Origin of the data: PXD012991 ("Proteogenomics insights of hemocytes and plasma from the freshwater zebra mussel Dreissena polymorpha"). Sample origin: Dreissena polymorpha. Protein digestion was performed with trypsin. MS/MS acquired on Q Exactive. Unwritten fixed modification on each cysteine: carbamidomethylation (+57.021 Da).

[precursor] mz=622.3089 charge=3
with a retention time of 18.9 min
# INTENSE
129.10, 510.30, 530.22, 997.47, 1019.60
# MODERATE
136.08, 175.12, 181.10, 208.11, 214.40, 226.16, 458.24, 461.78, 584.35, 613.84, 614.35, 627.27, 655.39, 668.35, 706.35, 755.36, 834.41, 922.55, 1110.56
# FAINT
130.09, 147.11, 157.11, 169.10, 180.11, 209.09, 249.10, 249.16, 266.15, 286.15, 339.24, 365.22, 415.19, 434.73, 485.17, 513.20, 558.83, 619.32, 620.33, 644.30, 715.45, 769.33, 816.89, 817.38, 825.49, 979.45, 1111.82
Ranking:
#1 REEDPKIYQSNTTQR - 99%
Mods: none
Formula: C77H125N25O29
Calculated mass: 1863.9075 Da
Mass error: -1.4 ppm
Explained intensity: 48%
Identified fragments:
175.12 → y1
619.32 → y5
706.35 → y6
834.41 → y7
997.47 → y8
1110.56 → y9
668.35 → y11^2+
286.15 → b2
415.19 → b3
530.22 → b4
627.27 → b5
755.36 → b6
434.73 → b7^2+
157.11 → y1-H2O
817.38 → y7-NH3
979.45 → y8-H2O
513.20 → b4-NH3
226.16 → internal-PK
339.24 → internal-PKI
136.08 → imm(Y)